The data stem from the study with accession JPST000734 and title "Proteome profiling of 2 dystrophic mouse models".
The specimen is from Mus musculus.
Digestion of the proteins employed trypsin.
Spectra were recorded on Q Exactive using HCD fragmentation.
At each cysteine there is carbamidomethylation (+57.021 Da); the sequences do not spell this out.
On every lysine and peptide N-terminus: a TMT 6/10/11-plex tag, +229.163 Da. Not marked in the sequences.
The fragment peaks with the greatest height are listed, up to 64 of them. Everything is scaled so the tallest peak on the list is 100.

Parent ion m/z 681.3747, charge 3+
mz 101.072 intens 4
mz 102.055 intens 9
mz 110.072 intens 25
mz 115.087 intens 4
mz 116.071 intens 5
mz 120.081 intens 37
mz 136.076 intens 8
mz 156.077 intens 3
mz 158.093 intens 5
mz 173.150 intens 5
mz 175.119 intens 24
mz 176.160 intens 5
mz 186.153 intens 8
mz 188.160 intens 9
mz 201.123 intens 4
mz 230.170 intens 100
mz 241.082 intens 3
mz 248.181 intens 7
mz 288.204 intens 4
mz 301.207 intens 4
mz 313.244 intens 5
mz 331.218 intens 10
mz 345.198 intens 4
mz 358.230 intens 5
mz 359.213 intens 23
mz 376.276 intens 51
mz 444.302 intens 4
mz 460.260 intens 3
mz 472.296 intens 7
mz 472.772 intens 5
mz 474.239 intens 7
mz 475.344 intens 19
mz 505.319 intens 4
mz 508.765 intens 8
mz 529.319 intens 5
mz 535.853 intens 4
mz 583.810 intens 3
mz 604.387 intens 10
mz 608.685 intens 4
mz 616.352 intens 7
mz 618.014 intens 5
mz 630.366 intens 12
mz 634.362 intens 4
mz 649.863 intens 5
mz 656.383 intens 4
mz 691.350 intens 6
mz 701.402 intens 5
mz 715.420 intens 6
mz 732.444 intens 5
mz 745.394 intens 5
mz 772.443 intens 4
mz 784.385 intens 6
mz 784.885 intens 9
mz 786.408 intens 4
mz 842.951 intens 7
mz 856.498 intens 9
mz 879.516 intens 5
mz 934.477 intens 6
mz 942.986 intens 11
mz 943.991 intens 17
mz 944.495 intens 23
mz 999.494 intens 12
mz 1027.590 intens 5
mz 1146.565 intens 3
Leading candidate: EIGSERDFFQEVK
How sure: confident
Competing matches: none in contention
Chemical formula: C86[13C]8H146N20[15N]2O28; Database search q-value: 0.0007
Peaks accounted for: 101.072 imm. Q, 102.055 imm. E, 120.081 imm. F, 230.170 whole tag, 331.218 a(1)+, 359.213 b(1)+, 376.276 y(1)+, 444.302 a(2)+, 472.296 b(2)+, 475.344 y(2)+, 508.765 b(7)++, 529.319 b(3)+, 604.387 y(3)+, 616.352 b(4)+, 715.420 y(4)-NH3+, 732.444 y(4)+, 745.394 b(5)+, 784.385 b(11)++, 784.885 b(11)++ isotope, 879.516 y(5)+, 999.494 b(7)-NH3+, 1146.565 b(8)-NH3+